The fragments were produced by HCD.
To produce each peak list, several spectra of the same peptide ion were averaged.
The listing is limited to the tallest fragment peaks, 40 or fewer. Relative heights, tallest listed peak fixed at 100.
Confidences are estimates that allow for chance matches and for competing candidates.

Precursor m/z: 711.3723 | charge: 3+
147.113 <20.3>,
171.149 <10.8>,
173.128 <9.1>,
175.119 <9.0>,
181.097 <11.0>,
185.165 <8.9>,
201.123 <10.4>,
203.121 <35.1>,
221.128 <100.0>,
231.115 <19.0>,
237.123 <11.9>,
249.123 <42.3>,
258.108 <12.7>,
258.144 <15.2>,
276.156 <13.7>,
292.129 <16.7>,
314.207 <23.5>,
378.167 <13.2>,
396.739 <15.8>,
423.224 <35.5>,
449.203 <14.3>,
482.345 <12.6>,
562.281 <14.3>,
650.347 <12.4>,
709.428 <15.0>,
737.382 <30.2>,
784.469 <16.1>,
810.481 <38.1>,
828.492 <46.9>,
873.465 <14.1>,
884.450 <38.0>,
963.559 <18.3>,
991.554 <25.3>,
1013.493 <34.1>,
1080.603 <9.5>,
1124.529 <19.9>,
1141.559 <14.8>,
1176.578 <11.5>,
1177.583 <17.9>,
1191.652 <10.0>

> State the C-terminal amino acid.
Residue: lysine (K).

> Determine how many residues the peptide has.
It contains 18 residues.

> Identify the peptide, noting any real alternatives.
IRVIGSTTYQEFSNIFEK, 99%

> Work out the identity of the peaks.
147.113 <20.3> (y1),
171.149 <10.8> (unknown),
173.128 <9.1> (unknown),
175.119 <9.0> (unknown),
181.097 <11.0> (unknown),
185.165 <8.9> (unknown),
201.123 <10.4> (unknown),
203.121 <35.1> (unknown),
221.128 <100.0> (unknown),
231.115 <19.0> (unknown),
237.123 <11.9> (unknown),
249.123 <42.3> (unknown),
258.108 <12.7> (int. QE),
258.144 <15.2> (y2-H2O),
276.156 <13.7> (y2),
292.129 <16.7> (int. YQ),
314.207 <23.5> (unknown),
378.167 <13.2> (unknown),
396.739 <15.8> (unknown),
423.224 <35.5> (y3),
449.203 <14.3> (unknown),
482.345 <12.6> (b4),
562.281 <14.3> (unknown),
650.347 <12.4> (y5),
709.428 <15.0> (b7-H2O),
737.382 <30.2> (y6),
784.469 <16.1> (unknown),
810.481 <38.1> (b8-H2O),
828.492 <46.9> (b8),
873.465 <14.1> (unknown),
884.450 <38.0> (y7),
963.559 <18.3> (a9),
991.554 <25.3> (b9),
1013.493 <34.1> (y8),
1080.603 <9.5> (unknown),
1124.529 <19.9> (y9-NH3),
1141.559 <14.8> (y9),
1176.578 <11.5> (unknown),
1177.583 <17.9> (unknown),
1191.652 <10.0> (unknown)

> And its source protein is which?
ATP-dependent Clp protease ATP-binding subunit ClpA (clpA, P0ABH9), residues 316 to 333.